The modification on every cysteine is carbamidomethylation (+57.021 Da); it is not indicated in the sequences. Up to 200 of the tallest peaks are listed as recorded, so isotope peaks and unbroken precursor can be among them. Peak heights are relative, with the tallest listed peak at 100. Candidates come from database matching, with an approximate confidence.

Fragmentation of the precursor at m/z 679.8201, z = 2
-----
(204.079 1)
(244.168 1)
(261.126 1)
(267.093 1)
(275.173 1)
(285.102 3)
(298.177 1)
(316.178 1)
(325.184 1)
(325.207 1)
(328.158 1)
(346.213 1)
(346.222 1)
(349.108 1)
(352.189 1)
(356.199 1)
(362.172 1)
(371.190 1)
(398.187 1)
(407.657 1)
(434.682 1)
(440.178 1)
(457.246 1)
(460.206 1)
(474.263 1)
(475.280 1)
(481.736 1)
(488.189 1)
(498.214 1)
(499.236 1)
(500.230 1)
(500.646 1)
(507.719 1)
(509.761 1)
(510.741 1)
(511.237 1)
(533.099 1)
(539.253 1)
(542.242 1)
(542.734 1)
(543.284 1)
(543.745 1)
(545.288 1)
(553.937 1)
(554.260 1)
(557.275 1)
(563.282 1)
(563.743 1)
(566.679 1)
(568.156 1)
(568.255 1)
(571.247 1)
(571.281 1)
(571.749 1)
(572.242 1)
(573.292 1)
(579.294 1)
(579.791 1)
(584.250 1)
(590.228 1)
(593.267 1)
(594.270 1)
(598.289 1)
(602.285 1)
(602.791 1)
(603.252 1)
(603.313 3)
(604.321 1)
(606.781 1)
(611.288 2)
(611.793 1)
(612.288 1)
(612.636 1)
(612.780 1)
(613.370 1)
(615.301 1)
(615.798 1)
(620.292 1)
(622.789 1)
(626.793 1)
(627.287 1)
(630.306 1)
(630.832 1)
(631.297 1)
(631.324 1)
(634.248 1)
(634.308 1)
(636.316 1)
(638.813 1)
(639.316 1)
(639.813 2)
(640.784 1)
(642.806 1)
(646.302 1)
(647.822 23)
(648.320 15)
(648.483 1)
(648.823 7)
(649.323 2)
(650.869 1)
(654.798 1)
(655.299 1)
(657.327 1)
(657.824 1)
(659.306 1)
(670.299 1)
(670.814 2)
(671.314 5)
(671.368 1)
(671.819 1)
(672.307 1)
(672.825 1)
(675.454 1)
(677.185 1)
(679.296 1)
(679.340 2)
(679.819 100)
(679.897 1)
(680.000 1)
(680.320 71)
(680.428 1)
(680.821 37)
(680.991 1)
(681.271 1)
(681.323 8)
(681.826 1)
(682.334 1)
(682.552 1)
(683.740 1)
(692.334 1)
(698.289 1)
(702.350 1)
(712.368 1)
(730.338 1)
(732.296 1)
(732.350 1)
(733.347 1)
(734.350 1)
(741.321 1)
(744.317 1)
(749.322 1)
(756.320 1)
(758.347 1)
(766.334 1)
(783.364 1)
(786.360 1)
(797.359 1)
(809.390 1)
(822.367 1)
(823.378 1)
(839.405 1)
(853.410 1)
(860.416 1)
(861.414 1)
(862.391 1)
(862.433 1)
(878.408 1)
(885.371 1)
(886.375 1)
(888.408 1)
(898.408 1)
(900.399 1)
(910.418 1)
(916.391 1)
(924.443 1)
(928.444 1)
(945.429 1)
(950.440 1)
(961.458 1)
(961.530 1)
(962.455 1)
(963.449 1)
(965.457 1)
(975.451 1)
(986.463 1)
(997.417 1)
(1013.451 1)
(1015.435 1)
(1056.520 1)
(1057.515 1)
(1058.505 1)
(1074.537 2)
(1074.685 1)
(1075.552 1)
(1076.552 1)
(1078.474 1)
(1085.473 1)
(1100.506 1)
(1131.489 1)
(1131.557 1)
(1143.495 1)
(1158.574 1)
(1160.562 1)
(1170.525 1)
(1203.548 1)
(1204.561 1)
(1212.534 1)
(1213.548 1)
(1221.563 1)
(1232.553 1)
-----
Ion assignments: {"679.82": "precursor^2+", "680.32": "precursor^2+ isotope", "680.82": "precursor^2+ 2nd isotope", "647.82": "precursor-CH4SO^2+", "648.32": "precursor-CH4SO^2+ isotope", "681.32": "precursor^2+ 3rd isotope", "648.82": "precursor-CH4SO^2+ 2nd isotope", "671.31": "precursor-NH3^2+", "285.10": "b2", "603.31": "y6", "611.29": "y11^2+", "1074.54": "y10", "670.81": "precursor-H2O^2+", "649.32": "precursor-CH4SO^2+ 3rd isotope", "961.46": "y9", "602.29": "y11-H2O^2+", "579.29": "y11-CH4SO^2+", "346.21": "y4", "606.78": "b11^2+", "627.29": "b5", "732.35": "y7", "860.42": "y8", "498.21": "b8-H2O^2+", "457.25": "y5-NH3", "692.33": "b6-CH4SO", "885.37": "b7", "275.17": "y3", "542.73": "b9^2+", "886.38": "b7 isotope", "267.09": "b2-H2O", "1013.45": "b8", "1212.53": "b11", "571.25": "b10^2+", "1203.55": "y11-H2O", "671.82": "precursor-NH3^2+ isotope", "579.79": "y11-CH4SO^2+ isotope", "398.19": "b3", "733.35": "y7 isotope", "962.46": "y9 isotope", "756.32": "b6", "611.79": "y11^2+ isotope", "499.24": "b4", "434.68": "b7-NH3^2+", "602.79": "y11-H2O^2+ isotope", "1057.52": "y10-NH3", "604.32": "y6 isotope", "1221.56": "y11", "861.41": "y8 isotope", "362.17": "M[Oxidation]LT internal", "474.26": "y5", "1056.52": "y10-H2O", "1204.56": "y11-H2O isotope"}
Likeliest peptide: HM[Oxidation]LTQEEQAGAK
Confidence: 99%
Molecular formula: C55H91N17O21S
Calculated monoisotopic mass: 1357.6296 Da
Error: -2.9 ppm
Residues the ladder does not order: none

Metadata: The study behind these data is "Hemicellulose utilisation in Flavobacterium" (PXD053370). Sample: Flavobacterium sp. F52. Enzyme: trypsin. Instrument | Orbitrap Fusion.